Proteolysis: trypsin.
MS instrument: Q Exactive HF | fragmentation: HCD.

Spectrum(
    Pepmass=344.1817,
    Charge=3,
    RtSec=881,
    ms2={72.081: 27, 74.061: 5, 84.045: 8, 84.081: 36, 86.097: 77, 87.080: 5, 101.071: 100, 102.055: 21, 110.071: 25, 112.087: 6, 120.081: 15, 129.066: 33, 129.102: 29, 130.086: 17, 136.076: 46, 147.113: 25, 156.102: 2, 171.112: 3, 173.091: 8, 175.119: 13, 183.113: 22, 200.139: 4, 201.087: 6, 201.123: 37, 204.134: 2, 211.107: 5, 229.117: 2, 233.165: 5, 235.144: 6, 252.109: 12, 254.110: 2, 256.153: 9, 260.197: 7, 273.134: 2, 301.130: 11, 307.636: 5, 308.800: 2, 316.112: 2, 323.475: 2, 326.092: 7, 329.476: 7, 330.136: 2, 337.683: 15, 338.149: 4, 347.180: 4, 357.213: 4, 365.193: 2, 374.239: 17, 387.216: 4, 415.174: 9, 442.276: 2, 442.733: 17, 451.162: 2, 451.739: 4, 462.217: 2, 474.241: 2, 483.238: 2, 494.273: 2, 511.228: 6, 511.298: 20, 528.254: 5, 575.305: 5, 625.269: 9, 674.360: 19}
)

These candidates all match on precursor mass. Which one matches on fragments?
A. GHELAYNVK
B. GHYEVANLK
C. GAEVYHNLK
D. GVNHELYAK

Option C: GAEVYHNLK. Ion matches (b and y): 2 for A, 4 for B, 11 for C and 2 for D.

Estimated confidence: very strong
Fragment matches: 72.081 is imm V, 74.061 is y1^2, 84.045 is imm E-H2O, 84.081 is imm K-NH3, 86.097 is imm L/I, 101.071 is a2, 102.055 is imm E, 110.071 is imm H, 129.066 is b2, 129.102 is y1-H2O, 130.086 is y1-NH3, 136.076 is imm Y, 147.113 is y1, 173.091 is internal AE-CO, 201.087 is internal AE, 201.123 is internal EV-CO, 211.107 is internal EV-H2O, 229.117 is internal EV, 252.109 is internal HN, 256.153 is y4^2, 260.197 is y2, 273.134 is internal YH-CO, 301.130 is internal YH, 337.683 is y5^2, 357.213 is y3-NH3, 365.193 is internal HNL, 374.239 is y3, 387.216 is y6^2, 415.174 is internal YHN, 442.733 is y7-H2O^2, 451.739 is y7^2, 494.273 is y4-NH3, 511.298 is y4, 528.254 is internal YHNL, 674.360 is y5